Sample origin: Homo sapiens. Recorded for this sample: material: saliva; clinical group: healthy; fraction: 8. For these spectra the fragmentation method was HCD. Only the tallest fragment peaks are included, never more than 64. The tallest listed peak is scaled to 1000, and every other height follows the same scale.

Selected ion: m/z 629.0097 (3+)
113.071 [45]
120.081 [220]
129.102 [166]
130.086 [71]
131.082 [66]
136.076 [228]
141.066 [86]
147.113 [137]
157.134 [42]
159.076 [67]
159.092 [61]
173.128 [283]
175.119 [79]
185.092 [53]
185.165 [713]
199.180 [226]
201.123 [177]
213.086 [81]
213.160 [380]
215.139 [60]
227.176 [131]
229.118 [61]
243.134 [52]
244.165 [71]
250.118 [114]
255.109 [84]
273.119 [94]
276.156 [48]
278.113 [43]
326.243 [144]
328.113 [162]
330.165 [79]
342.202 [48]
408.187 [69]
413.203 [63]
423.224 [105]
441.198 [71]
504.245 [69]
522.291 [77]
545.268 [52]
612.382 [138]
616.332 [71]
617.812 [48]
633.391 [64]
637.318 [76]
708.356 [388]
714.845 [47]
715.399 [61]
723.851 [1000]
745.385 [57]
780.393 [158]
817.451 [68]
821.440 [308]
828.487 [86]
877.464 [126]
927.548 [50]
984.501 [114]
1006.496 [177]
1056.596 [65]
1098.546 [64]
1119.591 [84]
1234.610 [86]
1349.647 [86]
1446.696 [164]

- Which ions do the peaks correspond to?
  y1 at 147.113 | y6 at 633.391 | y8 at 877.464 | y9 at 1006.496 | y10 at 1119.591 | y11 at 1234.610 | y11++ at 617.812 | y12 at 1349.647 | y13 at 1446.696 | y13++ at 723.851 | y14++ at 780.393 | b2 at 213.160 | b3 at 326.243 | y1-H2O at 129.102 | y1-NH3 at 130.086 | y13-H2O++ at 714.845 | a2 at 185.165 | int TG-CO at 131.082 | int TG-H2O at 141.066 | int TG at 159.076 | int PD-CO at 185.092 | int IL-CO at 199.180 | int DI-CO at 201.123 | int PD at 213.086 | int IE-CO at 215.139 | int IL at 227.176 | int DI at 229.118 | int IE at 243.134 | int PDD at 328.113 | int LPDD at 441.198

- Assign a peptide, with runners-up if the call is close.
  VILLPDDIEDESTGLKK, probability 99%

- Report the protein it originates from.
  Leukocyte elastase inhibitor (SERPINB1, P30740), residues 229 to 245.

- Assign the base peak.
  m/z 723.851 corresponds to y13++, i.e. the last 13 residues (PDDIEDESTGLKK), charge 2+.

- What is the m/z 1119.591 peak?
  At m/z 1119.591 the ion is y10, which denotes the last 10 residues (IEDESTGLKK), charge 1+.

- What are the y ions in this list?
  y1, y6, y8, y9, y10, y11, y12, y13 and y14.